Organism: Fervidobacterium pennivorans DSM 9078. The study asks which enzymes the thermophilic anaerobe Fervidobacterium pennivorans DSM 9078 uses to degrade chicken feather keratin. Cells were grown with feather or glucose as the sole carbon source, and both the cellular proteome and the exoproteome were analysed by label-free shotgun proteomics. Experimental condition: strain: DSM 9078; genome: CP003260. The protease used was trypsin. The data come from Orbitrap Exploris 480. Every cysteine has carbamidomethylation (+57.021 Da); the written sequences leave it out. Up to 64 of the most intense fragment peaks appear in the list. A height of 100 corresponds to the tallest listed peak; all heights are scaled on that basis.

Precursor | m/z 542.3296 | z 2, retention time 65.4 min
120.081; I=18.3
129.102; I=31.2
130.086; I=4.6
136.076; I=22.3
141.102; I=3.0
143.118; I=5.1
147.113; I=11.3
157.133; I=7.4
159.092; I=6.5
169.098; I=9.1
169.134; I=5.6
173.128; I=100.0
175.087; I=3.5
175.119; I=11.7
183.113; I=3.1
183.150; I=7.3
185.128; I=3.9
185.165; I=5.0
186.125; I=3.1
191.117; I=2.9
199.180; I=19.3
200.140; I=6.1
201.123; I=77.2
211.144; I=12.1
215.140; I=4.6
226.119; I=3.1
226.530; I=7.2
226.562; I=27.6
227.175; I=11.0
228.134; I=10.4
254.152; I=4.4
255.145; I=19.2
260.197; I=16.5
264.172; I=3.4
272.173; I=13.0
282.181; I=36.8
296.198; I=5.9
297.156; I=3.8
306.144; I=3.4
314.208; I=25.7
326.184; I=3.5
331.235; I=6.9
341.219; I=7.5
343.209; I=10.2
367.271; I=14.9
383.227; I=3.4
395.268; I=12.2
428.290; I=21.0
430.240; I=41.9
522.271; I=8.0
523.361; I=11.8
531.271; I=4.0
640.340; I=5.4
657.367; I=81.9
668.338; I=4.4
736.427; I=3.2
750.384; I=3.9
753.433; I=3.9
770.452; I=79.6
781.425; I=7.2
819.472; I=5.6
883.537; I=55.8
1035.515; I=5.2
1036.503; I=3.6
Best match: SIILNISAPR
Match confidence: 99%
Modifications: none
Formula: C48H86N14O14
Mass error: -0.1 ppm
Backbone bonds with an ion: 7 of 9
Precursor neutral mass: 1082.645 Da
Order not fixed by the main ion series: S1-I2, N5-I6
Interpreted peaks:
- 141.102: AP-CO internal
- 169.098: AP internal
- 173.128: a2
- 175.119: y1
- 183.113: b2-H2O
- 199.180: II-CO internal
- 200.140: LN-CO internal
- 201.123: b2
- 227.175: II internal
- 228.134: LN internal
- 255.145: y2-NH3
- 272.173: y2
- 296.198: b3-H2O
- 314.208: b3
- 326.184: y3-NH3
- 341.219: ILN internal
- 343.209: y3
- 430.240: y4
- 640.340: y6-NH3
- 657.367: y6
- 753.433: y7-NH3
- 770.452: y7
- 883.537: y8